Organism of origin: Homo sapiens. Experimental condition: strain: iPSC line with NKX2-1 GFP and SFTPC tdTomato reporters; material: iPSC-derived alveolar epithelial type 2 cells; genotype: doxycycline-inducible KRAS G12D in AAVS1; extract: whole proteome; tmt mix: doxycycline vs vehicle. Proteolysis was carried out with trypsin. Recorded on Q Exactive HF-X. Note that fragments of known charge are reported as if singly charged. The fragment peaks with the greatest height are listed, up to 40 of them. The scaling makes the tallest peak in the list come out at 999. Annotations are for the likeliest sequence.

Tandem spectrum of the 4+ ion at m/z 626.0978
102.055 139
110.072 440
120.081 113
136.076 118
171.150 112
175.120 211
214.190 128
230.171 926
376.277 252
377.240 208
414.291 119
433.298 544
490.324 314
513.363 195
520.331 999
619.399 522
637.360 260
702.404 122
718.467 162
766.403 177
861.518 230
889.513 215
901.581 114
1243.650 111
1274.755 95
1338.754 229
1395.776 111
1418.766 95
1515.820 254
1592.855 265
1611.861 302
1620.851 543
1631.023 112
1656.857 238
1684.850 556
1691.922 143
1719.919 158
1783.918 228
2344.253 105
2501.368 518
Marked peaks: y1 = 376.28 | y2 = 433.30 | y3 = 520.33 | y4 = 619.40 | y5 = 718.47 | b1 = 377.24 | b2 = 490.32 | b3 = 637.36 | b4 = 766.40 | b8 = 1338.75 | b9 = 1395.78 | b11 = 1684.85 | b12 = 1783.92 | b4-CH4SO = 702.40 | b8-CH4SO = 1274.76 | b11-CH4SO = 1620.85 | b12-CH4SO = 1719.92 | a11 = 1656.86 | precursor = 2501.37 | imm E = 102.06 | imm F = 120.08 | intact tag = 230.17
Candidates, best first:
1. (tmt)-FIM(ox)ESGAK(tmt)GC(cam)EVVVSGK(tmt), almost certain, 99%
Chemical formula: C101[13C]12H188N23[15N]3O32S2; Calculated monoisotopic mass: 2500.3638 Da; Mass error: -0.7 ppm; Matched intensity: 69%; Bond coverage: 12 of 16; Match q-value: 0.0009; Observed mass: 2500.362 Da